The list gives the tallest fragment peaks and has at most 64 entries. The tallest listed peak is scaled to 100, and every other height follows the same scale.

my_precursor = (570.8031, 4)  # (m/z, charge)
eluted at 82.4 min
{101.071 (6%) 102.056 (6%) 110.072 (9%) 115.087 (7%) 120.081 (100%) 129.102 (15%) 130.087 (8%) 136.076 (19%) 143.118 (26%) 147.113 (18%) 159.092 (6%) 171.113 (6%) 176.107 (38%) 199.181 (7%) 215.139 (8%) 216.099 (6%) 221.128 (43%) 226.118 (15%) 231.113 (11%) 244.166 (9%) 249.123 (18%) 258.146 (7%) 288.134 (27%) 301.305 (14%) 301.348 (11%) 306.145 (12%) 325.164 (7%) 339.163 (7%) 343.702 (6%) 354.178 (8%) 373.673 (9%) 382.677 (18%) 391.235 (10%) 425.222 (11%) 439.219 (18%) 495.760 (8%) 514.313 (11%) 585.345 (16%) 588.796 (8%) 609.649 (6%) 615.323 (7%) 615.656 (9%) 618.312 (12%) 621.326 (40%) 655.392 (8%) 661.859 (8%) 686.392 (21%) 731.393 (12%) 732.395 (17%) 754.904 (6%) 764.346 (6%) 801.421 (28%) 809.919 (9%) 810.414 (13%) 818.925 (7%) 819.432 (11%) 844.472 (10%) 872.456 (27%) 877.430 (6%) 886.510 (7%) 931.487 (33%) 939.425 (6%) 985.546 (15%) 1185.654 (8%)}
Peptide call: FTGLPQQWHSLLADTANRPK
Assignment confidence: very strong
Mods: none; Formula: C103H158N30O29; Theoretical neutral mass: 2279.1811 Da; Mass error: +1.0 ppm; Intensity explained: 67%; Cleavages seen: 15 of 19; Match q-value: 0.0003; Source protein: Serine/threonine-protein kinase PAK 5 (Pak5, Q8C015); Residues whose order the peaks leave open: F1-T2, P5-Q6, S10-L11, N17-R18
Peaks accounted for: 101.071 [imm. Q]; 110.072 [imm. H]; 120.081 [imm. F]; 129.102 [y1-H2O]; 130.087 [y1-NH3]; 143.118 [internal GL-CO]; 147.113 [y1]; 159.092 [imm. W]; 171.113 [internal GL]; 221.128 [a2]; 226.118 [internal PQ]; 231.113 [b2-H2O]; 244.166 [y2]; 249.123 [b2]; 288.134 [b3-H2O]; 306.145 [b3]; 343.702 [y6(2+)]; 354.178 [internal PQQ]; 514.313 [y4]; 585.345 [y5]; 621.326 [y16(3+)]; 661.859 [y12(2+)]; 686.392 [y6]; 731.393 [b13-H2O(2+)]; 754.904 [y13(2+)]; 764.346 [internal PQQWHS]; 801.421 [y7]; 809.919 [y14-H2O(2+)]; 810.414 [y14-NH3(2+)]; 818.925 [y14(2+)]; 819.432 [y14(2+) 13C]; 872.456 [y8]; 931.487 [y16(2+)]; 985.546 [y9]; 1185.654 [y11]

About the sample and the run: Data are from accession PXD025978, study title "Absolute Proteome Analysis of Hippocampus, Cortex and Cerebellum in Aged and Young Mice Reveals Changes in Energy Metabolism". Material from Mus musculus was analysed. The enzyme used for digestion was trypsin. Acquisition: HCD on Q Exactive HF.